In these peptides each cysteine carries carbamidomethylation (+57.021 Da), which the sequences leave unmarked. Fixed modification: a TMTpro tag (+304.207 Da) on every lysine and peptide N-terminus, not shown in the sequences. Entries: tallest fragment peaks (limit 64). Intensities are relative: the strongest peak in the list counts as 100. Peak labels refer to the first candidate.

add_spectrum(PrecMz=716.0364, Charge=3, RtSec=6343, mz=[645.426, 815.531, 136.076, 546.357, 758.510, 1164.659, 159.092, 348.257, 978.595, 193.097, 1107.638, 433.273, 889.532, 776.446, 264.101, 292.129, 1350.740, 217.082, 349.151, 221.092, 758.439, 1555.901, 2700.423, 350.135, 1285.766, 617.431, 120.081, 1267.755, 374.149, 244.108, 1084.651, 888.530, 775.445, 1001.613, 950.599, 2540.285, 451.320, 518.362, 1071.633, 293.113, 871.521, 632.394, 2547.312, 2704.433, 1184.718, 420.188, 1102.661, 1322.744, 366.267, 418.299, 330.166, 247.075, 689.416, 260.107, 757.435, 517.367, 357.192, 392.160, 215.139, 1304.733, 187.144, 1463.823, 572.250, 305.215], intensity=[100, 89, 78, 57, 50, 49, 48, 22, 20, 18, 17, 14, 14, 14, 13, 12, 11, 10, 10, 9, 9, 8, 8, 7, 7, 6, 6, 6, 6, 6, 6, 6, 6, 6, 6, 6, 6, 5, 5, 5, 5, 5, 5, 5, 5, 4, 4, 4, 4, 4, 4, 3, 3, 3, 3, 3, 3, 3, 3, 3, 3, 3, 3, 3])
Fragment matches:
* 264.101 = y2+ +MN
* 392.160 = y3+ +Q
* 433.273 = b2+ +GA
* 546.357 = b3+ +L
* 645.426 = b4+ +V
* 758.510 = b5+ +L
* 815.531 = b6+ +G
* 978.595 = b7+ +Y
* 1107.638 = b8+ +E
* 1164.659 = b9+ +G
* 1350.740 = b10+ +W
* 1463.823 = b11+ +L
* 247.075 = y2-NH3+
* 374.149 = y3-H2O+
* 518.362 = a3+
* 617.431 = a4+
* 950.599 = a7+
* 1322.744 = a10+
* 193.097 = GY-CO internal
* 221.092 = GY internal
* 244.108 = GW internal
* 260.107 = QM internal
* 292.129 = YQ internal
* 293.113 = YE internal
* 349.151 = GYQ internal
* 350.135 = GYE internal
* 357.192 = GWL internal
* 420.188 = AGYQ internal
* 136.076 = Imm-Y
* 159.092 = Imm-W
* 305.215 = tag ion
Sequence: GALVLGYEGWLAGYQMN
ID confidence: almost certain
Modified residues: only the fixed ones
Molecular formula: C93[13C]7H149N21[15N]2O27S
Precursor mass error: -0.7 ppm
Observed mass: 2145.087 Da
Peptide ends: one end was not made by the enzyme
Order taken from the database: G1-A2, A12-Y14, M16-N17

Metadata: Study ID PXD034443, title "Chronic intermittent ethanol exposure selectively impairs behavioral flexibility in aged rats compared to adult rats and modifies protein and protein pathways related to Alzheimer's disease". The sample was sourced from Rattus norvegicus. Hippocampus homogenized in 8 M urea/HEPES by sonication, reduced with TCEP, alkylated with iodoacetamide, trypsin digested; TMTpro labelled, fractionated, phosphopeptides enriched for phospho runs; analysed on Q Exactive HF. Sample details: material: hippocampus; time: aged (70 weeks old at start); tmt mix: ethanol gavage and water gavage rats; fraction: 12. The sample was digested using trypsin. Source instrument: Q Exactive HF.